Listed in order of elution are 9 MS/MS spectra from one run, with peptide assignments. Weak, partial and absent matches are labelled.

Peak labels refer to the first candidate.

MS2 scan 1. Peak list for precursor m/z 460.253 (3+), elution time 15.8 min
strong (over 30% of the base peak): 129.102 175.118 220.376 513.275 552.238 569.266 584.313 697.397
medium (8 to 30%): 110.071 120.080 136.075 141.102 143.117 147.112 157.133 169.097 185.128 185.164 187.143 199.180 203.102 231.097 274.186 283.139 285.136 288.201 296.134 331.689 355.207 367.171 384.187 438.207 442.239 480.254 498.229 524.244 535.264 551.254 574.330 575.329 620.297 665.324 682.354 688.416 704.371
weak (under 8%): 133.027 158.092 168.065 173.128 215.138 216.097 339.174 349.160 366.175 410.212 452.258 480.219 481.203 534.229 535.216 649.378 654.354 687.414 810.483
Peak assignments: 147.112 = y1; 355.207 = y3; 442.239 = y4; 513.275 = y5; 584.313 = y6; 697.397 = y7; 810.483 = y8; 169.097 = b2; 283.139 = b3; 384.187 = b4; 498.229 = b5; 569.266 = b6; 682.354 = b7; 129.102 = y1-H2O; 366.175 = b4-H2O; 480.219 = b5-H2O; 481.203 = b5-NH3; 551.254 = b6-H2O; 552.238 = b6-NH3; 665.324 = b7-NH3; 141.102 = a2; 654.354 = a7; 157.133 = int. AL-CO; 185.128 = int. AL; 216.097 = int. NT; 296.134 = int. ASH; 367.171 = int. AASH; 110.071 = Imm-H
Proposed peptide: PANTNALIAASHAK (confidence 0.99)
Monoisotopic mass: 1377.7365 Da
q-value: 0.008

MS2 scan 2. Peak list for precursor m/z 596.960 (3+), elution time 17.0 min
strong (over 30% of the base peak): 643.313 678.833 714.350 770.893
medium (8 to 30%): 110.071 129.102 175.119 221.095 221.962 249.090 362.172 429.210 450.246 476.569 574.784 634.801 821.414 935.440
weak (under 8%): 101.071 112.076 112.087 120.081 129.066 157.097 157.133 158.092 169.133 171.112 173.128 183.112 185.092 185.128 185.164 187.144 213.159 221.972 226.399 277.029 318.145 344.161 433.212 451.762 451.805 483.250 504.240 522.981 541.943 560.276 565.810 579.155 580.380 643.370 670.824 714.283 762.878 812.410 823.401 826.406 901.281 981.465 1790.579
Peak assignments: no assignments
Proposed peptide: no confident match

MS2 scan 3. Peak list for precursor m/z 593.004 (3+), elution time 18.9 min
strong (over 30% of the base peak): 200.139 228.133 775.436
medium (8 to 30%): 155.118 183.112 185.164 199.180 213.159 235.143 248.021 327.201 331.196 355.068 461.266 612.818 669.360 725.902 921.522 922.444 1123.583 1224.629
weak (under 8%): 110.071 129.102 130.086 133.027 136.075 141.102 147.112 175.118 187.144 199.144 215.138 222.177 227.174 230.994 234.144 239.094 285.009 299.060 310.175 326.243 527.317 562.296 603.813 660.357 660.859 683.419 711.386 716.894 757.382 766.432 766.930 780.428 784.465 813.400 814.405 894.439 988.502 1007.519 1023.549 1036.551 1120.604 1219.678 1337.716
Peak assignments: no assignments
Proposed peptide: no confident match

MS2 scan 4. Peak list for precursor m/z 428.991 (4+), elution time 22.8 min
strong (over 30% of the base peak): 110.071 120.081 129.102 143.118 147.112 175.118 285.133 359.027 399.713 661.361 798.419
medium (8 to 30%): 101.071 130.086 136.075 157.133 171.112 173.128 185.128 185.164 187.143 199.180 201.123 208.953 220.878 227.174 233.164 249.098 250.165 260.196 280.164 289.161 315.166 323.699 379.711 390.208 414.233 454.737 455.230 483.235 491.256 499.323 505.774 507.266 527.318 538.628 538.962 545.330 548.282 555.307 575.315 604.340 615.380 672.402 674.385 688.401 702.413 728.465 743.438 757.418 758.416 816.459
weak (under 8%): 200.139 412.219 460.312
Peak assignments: 175.118 = y1; 289.161 = y2; 390.208 = y3; 491.256 = y4; 604.340 = y5; 661.361 = y6; 798.419 = y7; 399.713 = y7^2+; 538.628 = y14^3+; 414.233 = b4; 527.318 = b5; 674.385 = b6; 555.307 = b10^2+; 454.737 = y8-H2O^2+; 455.230 = y8-NH3^2+; 129.102 = a2; 499.323 = a5; 143.118 = int. GL-CO; 171.112 = int. GL; 200.139 = int. GK(+14.02); 315.166 = int. GK(+14.02)D; 101.071 = Imm-Q; 110.071 = Imm-H; 120.081 = Imm-F; 538.962 = y14^3+ isotope
Proposed peptide: VGK(+14.02)DLFIQHGLTTNR (confidence 0.45); else VGKD(+14.02)LFIQHGLTTNR (confidence 0.40)

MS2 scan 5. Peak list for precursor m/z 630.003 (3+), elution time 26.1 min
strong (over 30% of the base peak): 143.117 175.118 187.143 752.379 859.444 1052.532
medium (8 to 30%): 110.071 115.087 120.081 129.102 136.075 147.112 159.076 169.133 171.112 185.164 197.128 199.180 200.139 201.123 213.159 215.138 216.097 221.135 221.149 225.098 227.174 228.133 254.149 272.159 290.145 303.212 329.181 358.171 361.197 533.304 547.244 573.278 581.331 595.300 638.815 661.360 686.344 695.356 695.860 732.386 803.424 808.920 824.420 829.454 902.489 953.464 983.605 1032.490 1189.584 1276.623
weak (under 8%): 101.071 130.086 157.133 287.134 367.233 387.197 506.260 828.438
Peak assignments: no assignments
Proposed peptide: none found

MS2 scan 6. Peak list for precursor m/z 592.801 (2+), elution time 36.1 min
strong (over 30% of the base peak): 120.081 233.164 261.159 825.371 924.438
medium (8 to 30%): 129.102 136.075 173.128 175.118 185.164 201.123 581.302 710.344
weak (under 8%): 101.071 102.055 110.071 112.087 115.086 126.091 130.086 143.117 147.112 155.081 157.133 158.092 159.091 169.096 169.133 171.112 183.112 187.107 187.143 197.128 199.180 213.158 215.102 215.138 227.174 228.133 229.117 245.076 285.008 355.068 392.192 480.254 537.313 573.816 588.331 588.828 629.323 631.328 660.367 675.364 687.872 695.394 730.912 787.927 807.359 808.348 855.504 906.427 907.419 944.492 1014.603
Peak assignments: 175.118 = y1; 480.254 = y4; 581.302 = y5; 710.344 = y6; 825.371 = y7; 924.438 = y8; 261.159 = b2; 158.092 = y1-NH3; 392.192 = y3-NH3; 807.359 = y7-H2O; 808.348 = y7-NH3; 906.427 = y8-H2O; 907.419 = y8-NH3; 233.164 = a2; 185.164 = int. IV-CO; 187.107 = int. VN(+0.98)-CO; 213.158 = int. IV; 215.102 = int. VN(+0.98); 245.076 = int. N(+0.98)E; 102.055 = Imm-E; 112.087 = Imm-R-NH3; 120.081 = Imm-F
Proposed peptide: FIVN(+0.98)ETASFR (confidence 0.99)
Monoisotopic mass: 1183.5873 Da
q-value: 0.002

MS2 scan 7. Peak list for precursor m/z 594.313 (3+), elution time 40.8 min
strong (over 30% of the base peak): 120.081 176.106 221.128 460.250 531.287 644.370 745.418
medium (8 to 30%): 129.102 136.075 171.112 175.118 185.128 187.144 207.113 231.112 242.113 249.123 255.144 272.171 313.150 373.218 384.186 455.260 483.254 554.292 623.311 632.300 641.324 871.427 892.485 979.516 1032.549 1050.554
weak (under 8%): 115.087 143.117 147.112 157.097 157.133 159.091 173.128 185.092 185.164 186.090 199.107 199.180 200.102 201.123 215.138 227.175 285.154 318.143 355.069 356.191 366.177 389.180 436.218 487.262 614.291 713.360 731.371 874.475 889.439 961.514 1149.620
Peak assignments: no assignments
Proposed peptide: unidentified

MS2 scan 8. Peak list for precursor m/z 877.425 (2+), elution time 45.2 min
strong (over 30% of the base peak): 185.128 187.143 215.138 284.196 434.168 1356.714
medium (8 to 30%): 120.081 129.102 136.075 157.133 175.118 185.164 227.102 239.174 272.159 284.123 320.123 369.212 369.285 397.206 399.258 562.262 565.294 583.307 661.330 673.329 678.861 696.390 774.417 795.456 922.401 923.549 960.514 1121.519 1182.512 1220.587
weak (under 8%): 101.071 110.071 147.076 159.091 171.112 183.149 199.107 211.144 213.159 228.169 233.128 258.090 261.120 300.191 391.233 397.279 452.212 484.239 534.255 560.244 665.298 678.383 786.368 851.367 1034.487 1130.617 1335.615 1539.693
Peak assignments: 147.076 = y2; 261.120 = y4; 786.368 = y9; 1034.487 = y11; 1121.519 = y12; 1220.587 = y13; 1335.615 = y14; 1539.693 = y16; 215.138 = b2; 272.159 = b3; 534.255 = b5; 187.143 = a2; 320.123 = int. GFD; 110.071 = Imm-H; 120.081 = Imm-F
Proposed peptide: TLGFDVSTFSHISTGGGA (confidence 0.99)
Monoisotopic mass: 1752.8319 Da
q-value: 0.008

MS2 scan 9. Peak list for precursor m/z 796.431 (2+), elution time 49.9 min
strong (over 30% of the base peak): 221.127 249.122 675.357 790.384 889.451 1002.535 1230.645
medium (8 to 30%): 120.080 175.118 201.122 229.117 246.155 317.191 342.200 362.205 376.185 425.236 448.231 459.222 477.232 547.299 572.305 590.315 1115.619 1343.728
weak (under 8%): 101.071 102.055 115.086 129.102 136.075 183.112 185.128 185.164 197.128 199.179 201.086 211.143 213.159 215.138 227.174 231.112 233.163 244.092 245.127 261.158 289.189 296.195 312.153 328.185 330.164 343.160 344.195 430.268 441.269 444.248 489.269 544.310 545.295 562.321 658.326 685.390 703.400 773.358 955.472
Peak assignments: no assignments
Proposed peptide: unassigned

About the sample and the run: Sample details: organism: Homo sapiens; material: ancient dental calculus; protein fraction: insoluble (GuHCl). The proteins had been digested by trypsin.